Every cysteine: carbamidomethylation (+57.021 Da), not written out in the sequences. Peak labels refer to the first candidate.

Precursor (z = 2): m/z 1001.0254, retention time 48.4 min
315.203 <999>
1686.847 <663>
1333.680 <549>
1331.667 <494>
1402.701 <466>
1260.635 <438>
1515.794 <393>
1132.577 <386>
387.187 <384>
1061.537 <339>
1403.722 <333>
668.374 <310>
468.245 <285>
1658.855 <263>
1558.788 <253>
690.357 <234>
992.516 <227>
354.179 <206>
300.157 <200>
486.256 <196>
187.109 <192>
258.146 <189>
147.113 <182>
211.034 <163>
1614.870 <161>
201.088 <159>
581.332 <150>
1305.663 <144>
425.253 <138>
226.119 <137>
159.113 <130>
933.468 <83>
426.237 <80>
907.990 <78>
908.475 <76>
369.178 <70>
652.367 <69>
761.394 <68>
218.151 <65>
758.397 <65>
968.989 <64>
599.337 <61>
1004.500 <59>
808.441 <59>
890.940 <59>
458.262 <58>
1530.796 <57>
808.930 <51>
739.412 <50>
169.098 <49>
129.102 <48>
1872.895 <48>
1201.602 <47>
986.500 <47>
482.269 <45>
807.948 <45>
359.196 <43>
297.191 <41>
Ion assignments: none made
Interpretation: unidentified
Observed mass: 2000.036 Da

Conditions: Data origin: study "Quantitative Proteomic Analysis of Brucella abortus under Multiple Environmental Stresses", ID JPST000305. The specimen is from Brucella abortus. Conditions of this sample: strain: 104-M; material: cells. The proteins underwent trypsin digestion. The data come from Q Exactive.